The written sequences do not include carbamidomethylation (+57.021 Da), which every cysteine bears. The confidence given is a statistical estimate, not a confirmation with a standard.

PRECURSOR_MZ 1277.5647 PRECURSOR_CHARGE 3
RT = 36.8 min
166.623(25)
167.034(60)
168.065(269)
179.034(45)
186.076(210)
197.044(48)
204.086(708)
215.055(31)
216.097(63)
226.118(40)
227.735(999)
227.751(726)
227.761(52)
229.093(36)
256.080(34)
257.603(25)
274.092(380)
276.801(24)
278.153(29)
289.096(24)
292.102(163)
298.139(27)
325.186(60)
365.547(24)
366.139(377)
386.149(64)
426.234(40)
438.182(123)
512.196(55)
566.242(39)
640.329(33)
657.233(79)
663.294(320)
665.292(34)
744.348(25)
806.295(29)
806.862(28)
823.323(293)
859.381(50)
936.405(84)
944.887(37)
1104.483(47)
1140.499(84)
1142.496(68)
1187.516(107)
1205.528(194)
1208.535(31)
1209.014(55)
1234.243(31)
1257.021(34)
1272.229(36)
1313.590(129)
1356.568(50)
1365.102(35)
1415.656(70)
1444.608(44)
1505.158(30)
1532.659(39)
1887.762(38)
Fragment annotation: 226.12 -> b_3-H2O, 278.15 -> y_2, 325.19 -> internal PIN, 386.15 -> internal CPQ, 426.23 -> internal TPIN, 438.18 -> y_3, 566.24 -> y_4, 640.33 -> internal PINTVD, 663.29 -> y_5, 744.35 -> b_8, 806.30 -> y_6-NH3, 823.32 -> y_6, 859.38 -> b_9, 936.41 -> y_7, 1104.48 -> b_12, 1140.50 -> y_9, 1142.50 -> y_20-H2O++, 1187.52 -> b_13-H2O, 1205.53 -> b_13, 1313.59 -> y_23++, 1356.57 -> y_11, 1415.66 -> b_15, 1887.76 -> y_16
What it could be:
* VGSQGSDLDSSATPINTVDVNNESSSEGFICPQCMK | highly likely
Elemental formula: C155H248N44O63S3
Intensity explained: 29%
Bond coverage: 14 of 35
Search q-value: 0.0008
Residues whose order the peaks leave open: V1-L8, S10-A12, P14-I15, N16-V20, N21-S25, S26-E27, G28-F29, M35-K36

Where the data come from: The sample was digested using trypsin. Tandem mass spectra were obtained by HCD.